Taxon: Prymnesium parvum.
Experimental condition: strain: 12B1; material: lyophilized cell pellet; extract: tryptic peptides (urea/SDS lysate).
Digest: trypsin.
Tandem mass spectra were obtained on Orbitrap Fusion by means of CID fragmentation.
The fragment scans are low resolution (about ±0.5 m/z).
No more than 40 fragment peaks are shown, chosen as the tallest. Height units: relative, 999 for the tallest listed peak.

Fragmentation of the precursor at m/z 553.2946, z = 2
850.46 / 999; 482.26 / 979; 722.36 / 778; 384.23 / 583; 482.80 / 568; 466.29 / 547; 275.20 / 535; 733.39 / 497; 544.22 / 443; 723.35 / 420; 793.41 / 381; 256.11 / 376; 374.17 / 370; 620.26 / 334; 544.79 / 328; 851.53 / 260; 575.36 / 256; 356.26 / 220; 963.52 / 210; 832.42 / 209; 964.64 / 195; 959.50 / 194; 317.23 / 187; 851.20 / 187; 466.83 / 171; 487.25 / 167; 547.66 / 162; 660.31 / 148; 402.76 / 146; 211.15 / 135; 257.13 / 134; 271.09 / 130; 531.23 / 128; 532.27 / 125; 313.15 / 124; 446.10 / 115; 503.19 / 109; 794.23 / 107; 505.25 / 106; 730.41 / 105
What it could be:
  AALGAFEEGLK: confident
Elemental formula: C50H80N12O16; Error: -6.2 ppm; Share of listed intensity explained: 55%; Source protein: Uncharacterized protein (AB1Y20_020150, A0AB34JSS1); Protein positions: 87-97; Order taken from the database: G9-L10
Peaks accounted for: 256.11 -> b3; 313.15 -> b4; 317.23 -> y3; 356.26 -> a5; 384.23 -> b5; 482.26 -> y9 2+; 531.23 -> b6; 544.22 -> p-H2O 2+; 575.36 -> y5; 660.31 -> b7; 722.36 -> y6; 723.35 -> y6 isotope; 793.41 -> y7; 794.23 -> y7 isotope; 832.42 -> y8-H2O; 850.46 -> y8; 959.50 -> b10; 963.52 -> y9